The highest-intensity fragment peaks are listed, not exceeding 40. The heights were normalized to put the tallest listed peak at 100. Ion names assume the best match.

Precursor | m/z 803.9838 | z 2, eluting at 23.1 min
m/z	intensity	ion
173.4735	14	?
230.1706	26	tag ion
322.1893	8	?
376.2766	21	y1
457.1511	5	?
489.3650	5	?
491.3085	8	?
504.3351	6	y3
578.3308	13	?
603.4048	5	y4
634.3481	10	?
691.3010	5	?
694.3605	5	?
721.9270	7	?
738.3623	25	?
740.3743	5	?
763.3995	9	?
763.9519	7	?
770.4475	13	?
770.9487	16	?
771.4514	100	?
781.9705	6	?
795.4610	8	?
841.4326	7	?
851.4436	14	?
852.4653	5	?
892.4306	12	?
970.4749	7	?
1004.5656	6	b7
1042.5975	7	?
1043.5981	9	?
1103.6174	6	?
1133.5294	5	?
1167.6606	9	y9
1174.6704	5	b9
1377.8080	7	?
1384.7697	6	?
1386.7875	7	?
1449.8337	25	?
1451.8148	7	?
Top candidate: [TMT6plex]-PITSQTFVAGK[TMT6plex]
Estimated confidence: 0.90
Next best: -
Theoretical neutral mass: 1605.9496 Da; Precursor mass error: +2.2 ppm; Share of listed intensity explained: 17%; Bonds covered: 5 of 10; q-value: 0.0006; Measured neutral mass: 1605.953 Da; Peptide ends: one end was not made by the enzyme; Residues whose order the peaks leave open: P1-I2, T3-F7

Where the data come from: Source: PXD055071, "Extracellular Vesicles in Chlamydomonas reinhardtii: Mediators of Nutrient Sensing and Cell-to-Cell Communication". Species: Chlamydomonas reinhardtii. The study examines extracellular vesicles released by the green microalga Chlamydomonas reinhardtii at different growth stages and under nitrogen depletion. EV proteomes were compared across logarithmic growth, nitrogen depletion and plateau (stationary) stage cultures, each in triplicate. Experimental condition: material: extracellular vesicles from culture medium. The enzyme used for digestion was trypsin. The instrument was Orbitrap Fusion, and the fragmentation method was HCD.